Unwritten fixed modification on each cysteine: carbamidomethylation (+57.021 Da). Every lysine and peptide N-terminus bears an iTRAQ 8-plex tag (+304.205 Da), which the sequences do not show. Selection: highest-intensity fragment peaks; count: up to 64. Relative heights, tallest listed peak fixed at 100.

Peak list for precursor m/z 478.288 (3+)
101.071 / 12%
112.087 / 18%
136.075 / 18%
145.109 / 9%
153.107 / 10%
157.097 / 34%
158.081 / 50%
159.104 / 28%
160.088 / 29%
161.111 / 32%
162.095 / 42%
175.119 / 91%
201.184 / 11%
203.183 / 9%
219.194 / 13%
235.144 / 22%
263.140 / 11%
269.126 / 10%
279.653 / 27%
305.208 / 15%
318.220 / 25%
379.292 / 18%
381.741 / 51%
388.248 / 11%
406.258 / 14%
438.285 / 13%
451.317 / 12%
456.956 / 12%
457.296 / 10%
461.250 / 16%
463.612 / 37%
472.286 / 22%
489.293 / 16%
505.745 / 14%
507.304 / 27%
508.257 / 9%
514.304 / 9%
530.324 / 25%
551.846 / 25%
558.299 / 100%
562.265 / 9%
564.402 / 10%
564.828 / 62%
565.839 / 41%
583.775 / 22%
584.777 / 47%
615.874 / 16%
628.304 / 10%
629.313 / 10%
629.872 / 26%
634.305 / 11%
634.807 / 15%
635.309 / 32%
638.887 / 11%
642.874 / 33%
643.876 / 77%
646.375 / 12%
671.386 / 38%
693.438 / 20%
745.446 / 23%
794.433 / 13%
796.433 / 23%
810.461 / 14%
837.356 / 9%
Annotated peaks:
mz,ion
175.119,y1
461.250,y4
558.299,y5
279.653,y5^2+
671.386,y6
514.304,y9^2+
406.258,b1
507.304,b2
381.741,b4^2+
438.285,b5^2+
530.324,b7^2+
565.839,b8^2+
629.872,b9^2+
810.461,y7-17
489.293,b2-18
745.446,b4-17
472.286,precursor-18^3+
101.071,Q immonium
112.087,R-17 immonium
Match: TTVRLPSAQR
Assignment confidence: very high
Elemental formula: C54[13C]7H109N20[15N]O18
Calculated monoisotopic mass: 1431.8465 Da
Bond coverage: 8 of 9
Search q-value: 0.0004
Source protein: Uncharacterized protein (PHATRDRAFT_31367, B7GEN5)
Residues: 451-460
Precursor neutral mass: 1431.842 Da
Order not shown by the fragments: V3-R4

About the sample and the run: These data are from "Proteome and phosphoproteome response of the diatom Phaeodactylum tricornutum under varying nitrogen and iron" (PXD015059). Sample species: Phaeodactylum tricornutum. Conditions of this sample: material: cells. Proteolysis was carried out with trypsin. The mass spectrometer was LTQ Orbitrap Velos.